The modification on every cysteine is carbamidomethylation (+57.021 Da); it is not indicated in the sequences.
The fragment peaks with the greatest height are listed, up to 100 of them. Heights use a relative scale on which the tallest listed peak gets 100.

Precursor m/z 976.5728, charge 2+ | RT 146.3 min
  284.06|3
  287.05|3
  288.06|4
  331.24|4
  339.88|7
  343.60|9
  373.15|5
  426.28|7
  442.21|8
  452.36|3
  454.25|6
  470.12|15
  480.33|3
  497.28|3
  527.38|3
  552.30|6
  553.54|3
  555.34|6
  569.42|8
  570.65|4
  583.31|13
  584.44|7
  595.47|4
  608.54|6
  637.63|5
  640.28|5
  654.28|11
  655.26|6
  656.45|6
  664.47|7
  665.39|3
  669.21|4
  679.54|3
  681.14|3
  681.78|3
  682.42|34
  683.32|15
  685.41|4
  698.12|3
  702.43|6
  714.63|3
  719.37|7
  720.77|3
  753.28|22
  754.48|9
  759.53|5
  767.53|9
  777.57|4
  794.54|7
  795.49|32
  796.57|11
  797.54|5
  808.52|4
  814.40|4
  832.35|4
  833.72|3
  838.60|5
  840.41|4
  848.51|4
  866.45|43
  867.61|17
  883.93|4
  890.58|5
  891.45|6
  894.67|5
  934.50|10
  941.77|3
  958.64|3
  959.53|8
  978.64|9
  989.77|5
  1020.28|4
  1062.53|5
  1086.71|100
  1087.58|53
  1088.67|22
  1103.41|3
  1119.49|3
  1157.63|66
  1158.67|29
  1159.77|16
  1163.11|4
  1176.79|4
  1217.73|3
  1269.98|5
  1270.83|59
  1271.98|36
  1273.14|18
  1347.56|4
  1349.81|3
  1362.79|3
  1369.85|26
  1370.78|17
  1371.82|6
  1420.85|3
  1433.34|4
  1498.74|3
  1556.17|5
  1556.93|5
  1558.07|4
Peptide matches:
1. LPEGWVIAPVSTVTTLIR [0.98]
Mods: none | Formula: C91H150N22O25 | Calculated monoisotopic mass: 1951.1142 Da | Precursor mass error: +8.6 ppm | Backbone bonds with an ion: 7 of 17 | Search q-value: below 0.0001 | Taxon: Escherichia coli | Measured neutral mass: 1951.131 Da | Residues whose order the peaks leave open: L1-W5, P9-V10, S11-T12, T14-R18
Marked peaks: 555.34: a5, 583.31: b5, 654.28: a6, 664.47: b6-H2O, 682.42: b6, 683.32: b6 isotope, 702.43: y6, 767.53: a7, 795.49: b7, 796.57: b7 isotope, 838.60: a8, 848.51: b8-H2O, 866.45: b8, 867.61: b8 isotope, 890.58: y8, 1062.53: b10, 1086.71: y10, 1087.58: y10 isotope, 1157.63: y11, 1158.67: y11 isotope, 1270.83: y12, 1271.98: y12 isotope, 1349.81: b13, 1369.85: y13, 1370.78: y13 isotope

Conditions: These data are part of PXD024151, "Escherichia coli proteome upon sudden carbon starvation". The sample originates from Escherichia coli. Conditions of this sample: material: cells. The proteins had been digested by trypsin. The fragmentation method was CID, and the measurements were made on LTQ Orbitrap Elite. Fragments were measured at unit resolution, so match them within 0.5 m/z.